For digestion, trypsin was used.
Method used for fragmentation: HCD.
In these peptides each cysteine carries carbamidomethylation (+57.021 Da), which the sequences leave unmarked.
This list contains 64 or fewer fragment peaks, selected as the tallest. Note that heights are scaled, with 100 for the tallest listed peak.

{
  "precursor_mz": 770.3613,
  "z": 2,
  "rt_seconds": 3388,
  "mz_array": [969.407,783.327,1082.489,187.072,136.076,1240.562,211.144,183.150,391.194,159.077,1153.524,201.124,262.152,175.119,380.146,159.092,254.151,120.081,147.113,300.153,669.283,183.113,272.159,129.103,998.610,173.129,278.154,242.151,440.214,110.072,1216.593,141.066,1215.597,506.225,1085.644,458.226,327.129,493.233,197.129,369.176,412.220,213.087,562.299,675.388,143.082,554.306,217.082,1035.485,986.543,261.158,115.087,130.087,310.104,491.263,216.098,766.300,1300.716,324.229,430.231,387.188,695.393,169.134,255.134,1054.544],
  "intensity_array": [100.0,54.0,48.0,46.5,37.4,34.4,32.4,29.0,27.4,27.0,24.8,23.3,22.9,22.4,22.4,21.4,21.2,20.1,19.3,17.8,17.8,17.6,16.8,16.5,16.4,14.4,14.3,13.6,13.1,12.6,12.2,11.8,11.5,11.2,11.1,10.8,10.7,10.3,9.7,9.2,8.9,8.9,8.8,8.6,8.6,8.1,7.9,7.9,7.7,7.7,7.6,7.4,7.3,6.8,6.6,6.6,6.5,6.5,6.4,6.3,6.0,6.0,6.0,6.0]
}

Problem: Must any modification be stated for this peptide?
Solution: None to report.

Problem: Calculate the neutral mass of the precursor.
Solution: The value is 1538.708 Da, the product of (m/z − 1.00728) and 2.

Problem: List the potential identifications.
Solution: GELSALWNYDESR (99%)

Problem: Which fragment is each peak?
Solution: 175.12: y1+ | 262.15: y2+ | 391.19: y3+ | 506.23: y4+ | 669.28: y5+ | 783.33: y6+ | 969.41: y7+ | 1082.49: y8+ | 1153.52: y9+ | 1240.56: y10+ | 187.07: b2+ | 300.15: b3+ | 387.19: b4+ | 458.23: b5+ | 766.30: y6-NH3+ | 369.18: b4-H2O+ | 440.21: b5-H2O+ | 159.08: a2+ | 272.16: a3+ | 430.23: a5+ | 173.13: int. LS-CO | 183.11: int. LS-H2O | 201.12: int. LS | 217.08: int. ES | 136.08: imm Y | 159.09: imm W

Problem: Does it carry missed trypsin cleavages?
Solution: Missed sites: 0.

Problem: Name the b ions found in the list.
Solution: b2, b3, b4 and b5.

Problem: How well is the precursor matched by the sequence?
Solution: Expected m/z 770.3573; deviation +5.1 ppm.

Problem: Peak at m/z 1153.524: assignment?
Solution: The signal at m/z 1153.524 corresponds to y9+, namely the last 9 residues (ALWNYDESR), charge 1+.